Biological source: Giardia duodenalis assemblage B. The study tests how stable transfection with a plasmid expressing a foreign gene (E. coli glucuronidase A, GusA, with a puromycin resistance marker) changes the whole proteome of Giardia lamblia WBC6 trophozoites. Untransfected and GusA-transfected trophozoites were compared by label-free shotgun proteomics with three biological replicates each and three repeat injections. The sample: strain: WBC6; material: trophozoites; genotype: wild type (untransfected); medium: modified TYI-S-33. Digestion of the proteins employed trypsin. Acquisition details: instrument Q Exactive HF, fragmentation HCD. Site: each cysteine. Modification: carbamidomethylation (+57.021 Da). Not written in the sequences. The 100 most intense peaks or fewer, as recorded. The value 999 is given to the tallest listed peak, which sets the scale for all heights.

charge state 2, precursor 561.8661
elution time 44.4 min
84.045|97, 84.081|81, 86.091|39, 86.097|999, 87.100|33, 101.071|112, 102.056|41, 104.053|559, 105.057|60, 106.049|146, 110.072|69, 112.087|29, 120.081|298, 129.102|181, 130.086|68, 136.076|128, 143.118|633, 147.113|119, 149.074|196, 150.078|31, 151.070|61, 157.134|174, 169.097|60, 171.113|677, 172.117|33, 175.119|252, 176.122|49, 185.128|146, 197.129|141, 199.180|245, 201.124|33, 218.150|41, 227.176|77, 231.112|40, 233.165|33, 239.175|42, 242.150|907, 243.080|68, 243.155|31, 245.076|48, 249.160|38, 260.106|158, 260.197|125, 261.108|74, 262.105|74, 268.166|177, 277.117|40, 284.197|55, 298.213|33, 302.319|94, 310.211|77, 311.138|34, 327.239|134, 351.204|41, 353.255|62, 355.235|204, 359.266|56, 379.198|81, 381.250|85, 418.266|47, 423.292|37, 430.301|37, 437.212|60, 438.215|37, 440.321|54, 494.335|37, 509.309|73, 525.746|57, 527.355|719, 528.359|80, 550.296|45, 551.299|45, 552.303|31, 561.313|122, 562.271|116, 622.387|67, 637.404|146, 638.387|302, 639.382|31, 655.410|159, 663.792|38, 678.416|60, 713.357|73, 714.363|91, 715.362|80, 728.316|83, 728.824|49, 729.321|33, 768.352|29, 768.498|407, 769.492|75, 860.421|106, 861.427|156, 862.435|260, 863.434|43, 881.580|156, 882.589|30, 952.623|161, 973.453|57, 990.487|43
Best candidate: GLALLQPAVLK (99%)
Mods: none | Chemical formula: C53H95N13O13 | Precursor error: +0.4 ppm | Explained intensity: 58% | Protein's organism: Giardia duodenalis | Residues the ladder does not order: G1-L2
Assignments:
  147.113 y1
  260.197 y2
  359.266 y3
  430.301 y4
  527.355 y5
  655.410 y6
  768.498 y7
  881.580 y8
  952.623 y9
  171.113 b2
  242.150 b3
  355.235 b4
  129.102 y1-H2O
  130.086 y1-NH3
  638.387 y6-NH3
  143.118 a2
  327.239 a4
  157.134 internal-LA-CO
  169.097 internal-PA
  185.128 internal-LA
  199.180 internal-LL-CO
  227.176 internal-LL
  268.166 internal-PAV
  284.197 internal-AVL
  298.213 internal-LAL
  381.250 internal-PAVL
  84.045 immonium Q-NH3
  84.081 immonium K-NH3
  86.097 immonium L/I
  101.071 immonium Q
  87.100 immonium L/I M+1
  172.117 b2 M+1
  243.155 b3 M+1
  528.359 y5 M+1
  882.589 y8 M+1